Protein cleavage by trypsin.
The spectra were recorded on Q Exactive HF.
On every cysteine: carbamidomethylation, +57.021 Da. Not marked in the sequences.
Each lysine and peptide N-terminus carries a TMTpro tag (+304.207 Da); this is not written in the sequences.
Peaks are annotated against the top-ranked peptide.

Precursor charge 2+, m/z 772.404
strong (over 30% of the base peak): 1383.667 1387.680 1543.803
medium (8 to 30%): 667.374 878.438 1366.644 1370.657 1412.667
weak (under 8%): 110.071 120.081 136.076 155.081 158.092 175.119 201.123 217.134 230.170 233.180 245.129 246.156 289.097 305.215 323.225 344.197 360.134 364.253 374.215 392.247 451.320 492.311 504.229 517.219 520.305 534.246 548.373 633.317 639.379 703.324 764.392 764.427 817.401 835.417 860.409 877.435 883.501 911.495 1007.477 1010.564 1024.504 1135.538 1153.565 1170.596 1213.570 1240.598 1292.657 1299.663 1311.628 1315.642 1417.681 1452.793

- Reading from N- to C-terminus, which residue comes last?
  R (arginine).

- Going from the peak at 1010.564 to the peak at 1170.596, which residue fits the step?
  The residue matching the gap of 160.032 is cysteine (C) with carbamidomethylation, residue mass 160.031.

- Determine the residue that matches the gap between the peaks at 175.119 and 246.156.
  Subtraction gives 71.037, which matches the residue mass of alanine (A) (71.037).

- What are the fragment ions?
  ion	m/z
imm. F	120.081
y1-NH3	158.092
y1	175.119
y2	246.156
intact tag	305.215
int PFV	344.197
int CQA	360.134
a1	364.253
y3	374.215
b1	392.247
a2	492.311
int PFVC	504.229
y4-NH3	517.219
b2	520.305
y4	534.246
y5	633.317
a3	639.379
b3	667.374
int PFVCQA	703.324
b4	764.427
y7-NH3	860.409
y7	877.435
a5	883.501
b5	911.495
y8-NH3	1007.477
b6	1010.564
y8	1024.504
y9-NH3	1135.538
b7-NH3	1153.565
b7	1170.596
precursor	1543.803

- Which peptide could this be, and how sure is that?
  SQFPFVCQAR 0.99

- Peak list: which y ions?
  y1, y2, y3, y4, y5, y7 and y8.

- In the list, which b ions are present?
  b1, b2, b3, b4, b5, b6 and b7.